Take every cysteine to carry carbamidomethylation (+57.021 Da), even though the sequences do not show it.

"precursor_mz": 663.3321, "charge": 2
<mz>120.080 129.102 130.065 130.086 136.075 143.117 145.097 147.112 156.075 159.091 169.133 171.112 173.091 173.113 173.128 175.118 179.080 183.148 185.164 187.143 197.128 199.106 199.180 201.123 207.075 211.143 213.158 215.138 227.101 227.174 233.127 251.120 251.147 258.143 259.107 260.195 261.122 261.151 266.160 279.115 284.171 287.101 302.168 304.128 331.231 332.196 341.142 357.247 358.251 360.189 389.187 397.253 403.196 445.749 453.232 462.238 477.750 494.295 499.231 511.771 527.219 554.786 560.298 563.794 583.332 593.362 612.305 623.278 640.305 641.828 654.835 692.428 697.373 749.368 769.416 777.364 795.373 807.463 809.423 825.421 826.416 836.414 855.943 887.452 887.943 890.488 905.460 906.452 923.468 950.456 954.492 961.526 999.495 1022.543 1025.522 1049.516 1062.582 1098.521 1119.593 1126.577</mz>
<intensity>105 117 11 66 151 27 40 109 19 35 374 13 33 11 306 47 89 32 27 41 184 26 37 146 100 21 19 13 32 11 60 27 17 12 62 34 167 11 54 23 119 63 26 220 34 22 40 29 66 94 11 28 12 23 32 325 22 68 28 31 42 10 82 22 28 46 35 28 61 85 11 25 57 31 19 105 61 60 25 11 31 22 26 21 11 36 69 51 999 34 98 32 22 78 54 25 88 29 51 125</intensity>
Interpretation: (carb)-YPVPENWLHK - 99%
Elemental formula: C63H88N16O16 | Monoisotopic mass: 1324.6564 Da | Organism: Homo sapiens | Precursor neutral mass: 1324.650 Da
Peak labels: 129.102 (y1-18); 130.086 (y1-17); 136.075 (immonium Y); 147.112 (y1); 159.091 (immonium W); 169.133 (internal PV-28); 179.080 (a1); 197.128 (internal PV); 199.106 (internal PE-28); 207.075 (b1); 227.101 (internal PE); 251.147 (internal LH); 266.160 (y2-18); 284.171 (y2); 304.128 (b2); 341.142 (internal PEN); 397.253 (y3); 403.196 (b3); 453.232 (y7-18^2); 462.238 (y7^2); 511.771 (y8^2); 527.219 (internal PENW); 560.298 (y9^2); 583.332 (y4); 640.305 (internal PENWL); 697.373 (y5); 777.364 (internal PENWLH); 826.416 (y6); 905.460 (y7-18); 923.468 (y7); 1022.543 (y8); 1119.593 (y9)

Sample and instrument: The sample is from Homo sapiens. Conditions of this sample: run type: fraction series; strain: HEK293; material: cells; dose: 1 mg peptide; fraction: 03. Proteins were cut into peptides with trypsin. Fragmentation method: HCD.